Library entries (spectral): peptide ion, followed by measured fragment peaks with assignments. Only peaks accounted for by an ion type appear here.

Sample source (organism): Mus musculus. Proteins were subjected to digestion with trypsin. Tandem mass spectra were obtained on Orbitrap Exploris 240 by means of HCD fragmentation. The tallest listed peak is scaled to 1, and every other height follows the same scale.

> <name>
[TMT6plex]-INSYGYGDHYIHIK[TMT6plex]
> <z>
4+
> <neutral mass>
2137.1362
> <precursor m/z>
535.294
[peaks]
110.071  0.48 immonium H
136.076  1.00 immonium Y
230.170  0.32 whole tag
310.114  0.09 int. GDH
343.254  0.09 b1
376.275  0.54 y1
457.297  0.23 b2
473.178  0.07 int. YGDH
489.360  0.22 y2
516.334  0.12 a3
520.316  0.07 y6^2+
526.319  0.07 b3-H2O
544.329  0.37 b3
626.418  0.28 y3
716.382  0.07 y10^2+
739.503  0.12 y4
764.414  0.15 b5
902.567  0.06 y5
P(correct): 0.99

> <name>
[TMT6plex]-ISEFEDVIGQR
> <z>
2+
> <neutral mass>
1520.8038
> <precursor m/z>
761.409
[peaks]
158.092  0.09 y1-NH3
175.119  0.39 y1
186.087  0.09 int. GQ
230.170  0.81 whole tag
286.150  0.06 y2-NH3
315.259  0.30 a1
343.172  0.12 y3-NH3
343.254  0.29 b1
360.199  0.08 y3
392.144  0.06 int. FED
430.286  0.09 b2
456.256  0.06 y4-NH3
473.282  0.08 y4
559.328  0.23 b3
572.351  0.74 y5
678.402  0.06 a4
687.377  0.17 y6
706.396  0.15 b4
752.404  0.06 p-H2O^2+
752.901  0.06 p-NH3^2+
816.420  0.06 y7
835.438  0.12 b5
950.466  1.00 b6
963.489  0.19 y8
1049.534  0.31 b7
1092.530  0.10 y9
1162.626  0.09 b8
1179.564  0.49 y10
P(correct): 0.99

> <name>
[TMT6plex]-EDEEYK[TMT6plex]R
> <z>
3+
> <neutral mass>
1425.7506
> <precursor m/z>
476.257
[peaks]
112.087  0.03 immonium R-NH3
136.076  1.00 immonium Y
158.092  0.04 y1-NH3
175.119  0.19 y1
230.170  0.22 whole tag
348.223  0.12 y3^2+
359.213  0.03 b1
412.744  0.06 y4^2+
474.239  0.19 b2
515.350  0.06 y2-NH3
534.779  0.06 y6^2+
603.282  0.11 b3
678.414  0.03 y3-NH3
704.332  0.03 a4
732.324  0.10 b4
P(correct): 0.99

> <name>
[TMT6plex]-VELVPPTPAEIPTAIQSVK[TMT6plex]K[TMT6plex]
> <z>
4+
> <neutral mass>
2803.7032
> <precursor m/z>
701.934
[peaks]
141.102  0.08 int. PA-CO
169.097  0.14 int. PA
230.170  0.15 whole tag
252.134  0.08 int. TPA-H2O
270.144  0.07 int. TPA
296.160  0.12 int. PPT
298.139  0.28 int. PAE
376.275  0.07 y1
383.228  0.07 int. IPTA
458.281  0.18 b2
460.320  0.05 y4^2+
524.349  0.09 y5^2+
543.369  0.06 a3
571.365  0.43 b3
580.891  0.08 y6^2+
593.293  0.08 int. PPTPAE
616.410  0.09 y7^2+
642.438  0.08 a4
666.934  0.09 y8^2+
670.433  1.00 b4
712.432  0.05 y16^3+
715.460  0.91 y9^2+
733.532  0.05 y2
772.002  0.05 y10^2+
919.634  0.08 y4
920.569  0.07 y13^2+
965.586  0.10 b7
1047.693  0.07 y5
1429.913  0.11 y9
P(correct): 0.99